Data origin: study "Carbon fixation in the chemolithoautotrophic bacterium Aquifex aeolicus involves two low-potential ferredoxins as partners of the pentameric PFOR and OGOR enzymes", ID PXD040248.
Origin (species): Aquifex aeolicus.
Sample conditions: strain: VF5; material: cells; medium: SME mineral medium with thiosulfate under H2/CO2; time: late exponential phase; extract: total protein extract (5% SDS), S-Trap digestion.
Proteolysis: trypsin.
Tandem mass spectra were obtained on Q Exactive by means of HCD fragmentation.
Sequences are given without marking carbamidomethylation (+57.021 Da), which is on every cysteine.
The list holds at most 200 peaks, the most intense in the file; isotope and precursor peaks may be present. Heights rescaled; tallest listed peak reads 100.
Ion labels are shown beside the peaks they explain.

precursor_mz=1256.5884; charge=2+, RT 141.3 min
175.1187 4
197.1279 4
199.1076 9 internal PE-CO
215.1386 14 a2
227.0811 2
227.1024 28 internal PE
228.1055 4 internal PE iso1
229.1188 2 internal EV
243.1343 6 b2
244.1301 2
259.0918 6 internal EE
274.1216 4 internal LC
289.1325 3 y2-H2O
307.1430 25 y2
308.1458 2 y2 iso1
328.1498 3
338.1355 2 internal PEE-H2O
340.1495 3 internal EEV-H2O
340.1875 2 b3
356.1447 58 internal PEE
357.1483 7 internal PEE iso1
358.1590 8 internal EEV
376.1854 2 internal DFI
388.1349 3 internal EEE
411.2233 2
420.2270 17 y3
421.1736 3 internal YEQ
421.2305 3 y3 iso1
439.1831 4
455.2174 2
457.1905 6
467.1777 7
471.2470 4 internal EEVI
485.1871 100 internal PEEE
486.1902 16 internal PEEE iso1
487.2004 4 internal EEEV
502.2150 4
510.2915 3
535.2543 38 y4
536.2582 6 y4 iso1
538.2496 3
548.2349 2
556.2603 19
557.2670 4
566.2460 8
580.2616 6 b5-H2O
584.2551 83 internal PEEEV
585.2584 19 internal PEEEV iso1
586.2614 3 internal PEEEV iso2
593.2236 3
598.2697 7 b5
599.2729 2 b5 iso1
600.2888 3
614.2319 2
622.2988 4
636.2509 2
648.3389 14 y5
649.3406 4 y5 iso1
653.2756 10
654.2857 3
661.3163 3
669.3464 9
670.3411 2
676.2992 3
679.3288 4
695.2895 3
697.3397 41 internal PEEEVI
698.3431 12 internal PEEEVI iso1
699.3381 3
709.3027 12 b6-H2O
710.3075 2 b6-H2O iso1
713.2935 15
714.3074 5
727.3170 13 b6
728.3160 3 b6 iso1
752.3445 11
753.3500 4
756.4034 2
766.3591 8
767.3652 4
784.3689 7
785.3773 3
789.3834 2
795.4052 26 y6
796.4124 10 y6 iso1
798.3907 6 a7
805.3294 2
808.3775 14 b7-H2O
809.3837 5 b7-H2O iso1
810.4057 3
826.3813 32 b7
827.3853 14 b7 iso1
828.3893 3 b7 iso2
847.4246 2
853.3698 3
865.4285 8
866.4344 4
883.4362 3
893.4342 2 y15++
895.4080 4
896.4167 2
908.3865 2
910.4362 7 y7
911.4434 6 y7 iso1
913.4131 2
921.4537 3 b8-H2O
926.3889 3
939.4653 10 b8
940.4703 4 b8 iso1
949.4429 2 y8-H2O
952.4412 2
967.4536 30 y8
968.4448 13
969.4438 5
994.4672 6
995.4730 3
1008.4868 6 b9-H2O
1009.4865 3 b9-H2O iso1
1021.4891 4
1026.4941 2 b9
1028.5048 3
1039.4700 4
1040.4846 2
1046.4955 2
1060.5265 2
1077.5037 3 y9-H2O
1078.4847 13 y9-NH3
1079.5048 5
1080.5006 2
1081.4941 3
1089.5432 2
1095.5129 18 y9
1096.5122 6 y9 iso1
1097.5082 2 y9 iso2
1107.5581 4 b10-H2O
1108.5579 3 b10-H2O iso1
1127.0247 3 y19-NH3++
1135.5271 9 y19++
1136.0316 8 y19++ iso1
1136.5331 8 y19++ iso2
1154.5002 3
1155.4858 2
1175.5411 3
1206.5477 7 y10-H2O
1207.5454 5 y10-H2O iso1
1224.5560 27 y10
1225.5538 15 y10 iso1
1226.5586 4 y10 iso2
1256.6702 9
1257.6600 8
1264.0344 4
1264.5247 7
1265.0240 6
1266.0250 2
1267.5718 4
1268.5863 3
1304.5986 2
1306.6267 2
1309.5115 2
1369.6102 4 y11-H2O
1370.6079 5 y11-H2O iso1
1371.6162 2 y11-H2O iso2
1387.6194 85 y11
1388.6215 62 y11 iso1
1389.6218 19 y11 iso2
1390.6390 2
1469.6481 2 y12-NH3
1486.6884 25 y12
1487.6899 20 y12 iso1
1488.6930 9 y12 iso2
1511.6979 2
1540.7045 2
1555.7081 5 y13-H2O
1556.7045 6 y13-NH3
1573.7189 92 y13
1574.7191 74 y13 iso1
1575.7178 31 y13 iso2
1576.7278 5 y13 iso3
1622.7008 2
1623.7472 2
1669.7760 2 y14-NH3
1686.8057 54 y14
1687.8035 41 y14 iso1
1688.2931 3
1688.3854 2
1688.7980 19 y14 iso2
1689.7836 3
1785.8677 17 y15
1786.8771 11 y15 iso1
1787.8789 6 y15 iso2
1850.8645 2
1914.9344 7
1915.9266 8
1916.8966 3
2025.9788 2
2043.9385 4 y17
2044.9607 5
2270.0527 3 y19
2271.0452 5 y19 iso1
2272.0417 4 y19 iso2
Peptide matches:
1. EIPEEEVISVYEQGDFIDLCK 99%
Formula: C111H170N24O40S | Calculated mass: 2511.1727 Da | Precursor error: -4.2 ppm | Bond coverage: 18 of 20 | From protein: Threonine--tRNA ligase (thrS, O67583) | Residues: 163-183 | Protein's organism: Aquifex aeolicus | Observed mass: 2511.162 Da